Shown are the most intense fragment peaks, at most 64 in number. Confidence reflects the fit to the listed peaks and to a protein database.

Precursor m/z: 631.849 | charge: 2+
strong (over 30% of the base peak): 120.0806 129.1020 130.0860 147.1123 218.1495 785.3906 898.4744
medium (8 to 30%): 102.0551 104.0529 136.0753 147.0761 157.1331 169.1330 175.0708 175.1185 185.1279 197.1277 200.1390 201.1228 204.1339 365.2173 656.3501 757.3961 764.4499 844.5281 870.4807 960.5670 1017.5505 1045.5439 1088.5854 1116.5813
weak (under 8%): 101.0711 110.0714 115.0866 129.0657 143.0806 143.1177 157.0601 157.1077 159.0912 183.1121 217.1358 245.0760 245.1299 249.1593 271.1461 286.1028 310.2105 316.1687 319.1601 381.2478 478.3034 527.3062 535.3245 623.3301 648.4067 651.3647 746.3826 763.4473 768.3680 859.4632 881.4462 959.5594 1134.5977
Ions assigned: 147.1123 -> y1 | 218.1495 -> y2 | 365.2173 -> y3 | 478.3034 -> y4 | 527.3062 -> b4 | 656.3501 -> b5 | 785.3906 -> b6 | 898.4744 -> b7 | 1045.5439 -> b8 | 1116.5813 -> b9 | 129.1020 -> y1-H2O | 130.0860 -> y1-NH3 | 200.1390 -> y2-H2O | 201.1228 -> y2-NH3 | 768.3680 -> b6-NH3 | 881.4462 -> b7-NH3 | 757.3961 -> a6 | 870.4807 -> a7 | 1017.5505 -> a8 | 1088.5854 -> a9 | 623.3301 -> parent-NH3++ | 157.1331 -> int. IA-CO | 185.1279 -> int. IA | 102.0551 -> imm(E) | 120.0806 -> imm(F) | 159.0912 -> imm(W)
Candidates:
1) RIAWEELFAK - 99%
Formula: C60H91N15O15; Explained intensity: 70%; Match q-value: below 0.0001; Protein: transketolase (PHATRDRAFT_29260, B7G5R3); Position in protein: 308-317

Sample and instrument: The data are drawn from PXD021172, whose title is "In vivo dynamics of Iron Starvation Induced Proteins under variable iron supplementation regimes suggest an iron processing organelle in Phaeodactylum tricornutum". The sample analysed here came from Phaeodactylum tricornutum. Experimental condition: material: cells. Digestion protease: trypsin. Measured on Q Exactive Plus.